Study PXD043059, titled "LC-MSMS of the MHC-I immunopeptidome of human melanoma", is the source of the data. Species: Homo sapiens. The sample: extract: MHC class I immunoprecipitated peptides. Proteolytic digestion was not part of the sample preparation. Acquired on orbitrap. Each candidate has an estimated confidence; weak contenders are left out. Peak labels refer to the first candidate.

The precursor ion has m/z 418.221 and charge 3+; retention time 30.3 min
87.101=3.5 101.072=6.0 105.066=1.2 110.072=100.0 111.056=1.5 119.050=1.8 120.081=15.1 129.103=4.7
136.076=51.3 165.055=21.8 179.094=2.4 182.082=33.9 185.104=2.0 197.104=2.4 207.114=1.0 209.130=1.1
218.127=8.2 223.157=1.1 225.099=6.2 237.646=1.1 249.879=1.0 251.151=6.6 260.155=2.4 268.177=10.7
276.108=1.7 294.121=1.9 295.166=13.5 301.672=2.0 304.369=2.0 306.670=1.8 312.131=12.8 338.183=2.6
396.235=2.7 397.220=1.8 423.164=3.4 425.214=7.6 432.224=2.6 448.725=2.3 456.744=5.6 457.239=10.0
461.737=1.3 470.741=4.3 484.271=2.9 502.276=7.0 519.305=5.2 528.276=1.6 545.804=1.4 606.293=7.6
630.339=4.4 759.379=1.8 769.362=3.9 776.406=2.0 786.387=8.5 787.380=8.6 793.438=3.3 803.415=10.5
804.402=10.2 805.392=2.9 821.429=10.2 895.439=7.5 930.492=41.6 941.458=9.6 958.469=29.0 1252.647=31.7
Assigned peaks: 110.072 -> imm. H, 136.076 -> imm. Y, 182.082 -> y1+, 1252.647 -> precursor+, 120.081 -> imm. F, 295.166 -> y2+, 312.131 -> int(SSH), 268.177 -> b2-NH3+, 803.415 -> b7-H2O+, 804.402 -> b7-NH3+, 821.429 -> b7+, 941.458 -> b8-NH3+, 425.214 -> int(SSHL), 606.293 -> y5+, 502.276 -> b4-NH3+, 251.151 -> b4-H2O++, 225.099 -> int(SH), 101.072 -> imm. Q, 519.305 -> b4+, 630.339 -> b5-NH3+, 470.741 -> b8-H2O++, 793.438 -> a7+, 432.224 -> y3+, 338.183 -> int(SHL), 260.155 -> b4++, 197.104 -> int(SH-CO), 294.121 -> int(SSH-H2O)
Best hit: KRFSQSSHLY
Conf.: confident
Molecular formula: C56H85N17O16 | Calculated monoisotopic mass: 1251.6360 Da | Protein match: Zinc finger and BTB domain-containing protein 5 (ZBTB5, O15062) | Precursor neutral mass: 1251.641 Da | Order taken from the database: K1-S4